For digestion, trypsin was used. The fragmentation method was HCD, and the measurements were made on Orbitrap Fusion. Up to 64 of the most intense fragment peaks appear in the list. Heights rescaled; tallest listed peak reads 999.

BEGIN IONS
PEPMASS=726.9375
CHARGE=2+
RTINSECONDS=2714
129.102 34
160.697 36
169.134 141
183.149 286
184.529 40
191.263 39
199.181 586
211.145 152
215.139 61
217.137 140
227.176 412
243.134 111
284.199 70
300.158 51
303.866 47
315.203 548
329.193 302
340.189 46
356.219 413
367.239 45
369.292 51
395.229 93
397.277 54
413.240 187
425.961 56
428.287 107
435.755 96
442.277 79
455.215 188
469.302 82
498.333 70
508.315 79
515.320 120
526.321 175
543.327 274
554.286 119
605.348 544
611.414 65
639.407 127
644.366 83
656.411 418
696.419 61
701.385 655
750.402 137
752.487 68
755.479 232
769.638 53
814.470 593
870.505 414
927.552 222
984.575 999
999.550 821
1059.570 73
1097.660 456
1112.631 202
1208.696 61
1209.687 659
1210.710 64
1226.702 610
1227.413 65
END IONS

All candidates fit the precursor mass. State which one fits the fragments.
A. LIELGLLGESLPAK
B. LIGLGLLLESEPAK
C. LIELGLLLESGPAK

Best fit: A

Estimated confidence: 99%
Fragment matches:
129.102 y1-H2O
183.149 internal LP-CO
199.181 a2
211.145 internal LP
215.139 internal IE-CO
227.176 b2
243.134 internal IE
284.199 internal LGL
300.158 internal ELG
315.203 y3
356.219 b3
413.240 internal IELG
428.287 y4
469.302 b4
498.333 a5
508.315 b5-H2O
515.320 y5
526.321 b5
605.348 y12-NH3 2+
611.414 a6
639.407 b6
644.366 y6
701.385 y7
752.487 b7
814.470 y8
927.552 y9
984.575 y10
1097.660 y11
1208.696 y12-H2O
1209.687 y12-NH3
1226.702 y12